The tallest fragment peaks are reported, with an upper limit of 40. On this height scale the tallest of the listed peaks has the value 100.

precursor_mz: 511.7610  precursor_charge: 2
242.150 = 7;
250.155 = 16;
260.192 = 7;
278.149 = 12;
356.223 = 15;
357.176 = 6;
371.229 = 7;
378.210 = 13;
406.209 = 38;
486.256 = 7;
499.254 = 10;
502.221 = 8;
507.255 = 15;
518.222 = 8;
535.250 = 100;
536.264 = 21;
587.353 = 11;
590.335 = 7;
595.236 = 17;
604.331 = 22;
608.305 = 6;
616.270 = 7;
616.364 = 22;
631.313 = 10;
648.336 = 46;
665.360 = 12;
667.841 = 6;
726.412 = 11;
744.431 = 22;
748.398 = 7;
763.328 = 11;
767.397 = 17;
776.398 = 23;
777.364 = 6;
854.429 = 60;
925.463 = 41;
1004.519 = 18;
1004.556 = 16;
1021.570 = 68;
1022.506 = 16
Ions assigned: y5 (604.33), y6 +Y (767.40), y7 +S (854.43), y8 +A (925.46), b7 (763.33), y3-H2O (371.23), y4-NH3 (486.26), b6-H2O (616.27), int(NEL) (357.18)
First choice: PASYTNELK
P(correct): 0.99
Alternative assignments: n/a
Modifications: none
Calculated mass: 1021.5080 Da
Share of listed intensity explained: 23%
Source protein: LIM domain and actin-binding protein 1 (Lima1, Q9ERG0)
Position in protein: 284-292
Species: Mus musculus
Measured neutral mass: 1021.507 Da
Specificity: one end was not made by the enzyme
Residues whose order the peaks leave open: T5-E7, L8-K9

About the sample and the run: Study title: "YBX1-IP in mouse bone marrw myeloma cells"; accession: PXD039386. Sample from Mus musculus. Proteins interacting with YBX1 were immunoprecipitated from total lysate of mouse bone marrow myeloma cells using a YBX1 antibody and identified by mass spectrometry. Experimental condition: material: bone marrow myeloma cells; treatment: immunoprecipitation with anti-YBX1 antibody; extract: YBX1 immunoprecipitate, in-gel trypsin digest. Peptides were generated by digestion with trypsin. Note that the data were acquired on Q Exactive HF with CID fragmentation.